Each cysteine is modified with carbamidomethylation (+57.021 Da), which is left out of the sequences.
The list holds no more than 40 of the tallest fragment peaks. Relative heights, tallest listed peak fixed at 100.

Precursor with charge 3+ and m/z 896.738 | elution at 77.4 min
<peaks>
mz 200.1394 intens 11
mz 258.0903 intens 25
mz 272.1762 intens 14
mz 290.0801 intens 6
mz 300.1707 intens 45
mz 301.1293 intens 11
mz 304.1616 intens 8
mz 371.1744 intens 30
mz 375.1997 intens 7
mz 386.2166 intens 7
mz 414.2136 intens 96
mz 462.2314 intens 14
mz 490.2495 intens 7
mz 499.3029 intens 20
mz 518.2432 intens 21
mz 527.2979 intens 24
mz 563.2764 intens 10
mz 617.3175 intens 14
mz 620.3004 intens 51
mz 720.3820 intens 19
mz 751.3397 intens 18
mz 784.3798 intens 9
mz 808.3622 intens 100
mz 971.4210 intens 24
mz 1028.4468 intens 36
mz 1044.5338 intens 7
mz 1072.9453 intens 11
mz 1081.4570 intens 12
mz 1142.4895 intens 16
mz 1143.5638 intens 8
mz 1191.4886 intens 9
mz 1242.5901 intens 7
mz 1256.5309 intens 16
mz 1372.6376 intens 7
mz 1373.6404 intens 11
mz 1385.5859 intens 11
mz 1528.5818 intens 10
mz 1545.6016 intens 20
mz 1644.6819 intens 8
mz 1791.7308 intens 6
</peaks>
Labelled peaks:
m/z 304.1616: y2 +ER
m/z 375.1997: y3 +A
m/z 462.2314: y4 +S
m/z 563.2764: y5 +T
m/z 620.3004: y6 +G
m/z 751.3397: y7 +M
m/z 808.3622: y8 +G
m/z 971.4210: y9 +Y
m/z 1028.4468: y10 +G
m/z 1142.4895: y11 +N
m/z 1256.5309: y12 +N
m/z 1385.5859: y13 +E
m/z 1545.6016: y14 +C
m/z 1644.6819: y15 +V
m/z 1791.7308: y16 +F
m/z 1081.4570: y19^2 +PCI
m/z 300.1707: b2 +LW
m/z 414.2136: b3 +N
m/z 527.2979: b4 +I
m/z 784.3798: b6 +PC
m/z 1044.5338: b8 +IF
m/z 1528.5818: y14-17
m/z 1072.9453: y19-17^2
m/z 272.1762: a2
m/z 386.2166: a3
m/z 499.3029: a4
m/z 258.0903: internal PC
m/z 290.0801: internal CE
m/z 301.1293: internal WN
m/z 371.1744: internal IPC
m/z 518.2432: internal PCIF
Best match: LWNIPCIFVCENNGYGMGTSAER
Posterior probability: 99%
Monoisotopic mass: 2687.1931 Da
Explained intensity: 88%
Backbone bonds with an ion: 19 of 22
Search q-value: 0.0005
Protein match: Pyruvate dehydrogenase E1 component subunit alpha (PSYICH_LOCUS2013, A0A9P0CGI7)
Protein positions: 212-234
Taxon: Psylliodes chrysocephalus
Order not fixed by the main ion series: L1-W2, P5-C6, E22-R23

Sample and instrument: The sample material stems from Psylliodes chrysocephalus. Sample conditions: material: whole body, adult females (pool of 4). Proteins were proteolysed with trypsin. Which instrument and fragmentation? Q Exactive and HCD.